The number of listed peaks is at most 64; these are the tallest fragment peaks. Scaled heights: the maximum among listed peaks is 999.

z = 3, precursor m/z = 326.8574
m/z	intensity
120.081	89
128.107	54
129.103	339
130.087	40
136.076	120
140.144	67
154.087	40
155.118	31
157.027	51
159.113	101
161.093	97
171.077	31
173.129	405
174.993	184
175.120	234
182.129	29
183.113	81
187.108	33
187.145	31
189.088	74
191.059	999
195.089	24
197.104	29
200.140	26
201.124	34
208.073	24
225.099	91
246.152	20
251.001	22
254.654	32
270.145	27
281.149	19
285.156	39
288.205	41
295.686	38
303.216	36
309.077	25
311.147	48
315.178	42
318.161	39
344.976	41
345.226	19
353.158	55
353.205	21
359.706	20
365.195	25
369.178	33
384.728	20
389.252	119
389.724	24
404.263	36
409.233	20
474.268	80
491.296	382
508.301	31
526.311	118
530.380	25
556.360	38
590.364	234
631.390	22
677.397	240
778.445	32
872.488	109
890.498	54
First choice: TVTSVSTKR
How sure: 99%
Chemical formula: C40H75N13O15; Calculated mass: 977.5506 Da; From protein: Zinc transporter ZIP10 (SLC39A10, Q9ULF5); Protein's organism: Homo sapiens
Annotation: 173.129: a2, 175.120: y1, 183.113: b2-H2O, 201.124: b2, 246.152: y4^2, 295.686: y5^2, 303.216: y2, 389.724: y7^2, 404.263: y3, 474.268: y4-NH3, 491.296: y4, 590.364: y5, 677.397: y6, 778.445: y7

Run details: Organism of origin: Homo sapiens. The analysis was done without digesting the sample with a protease. Source instrument: orbitrap.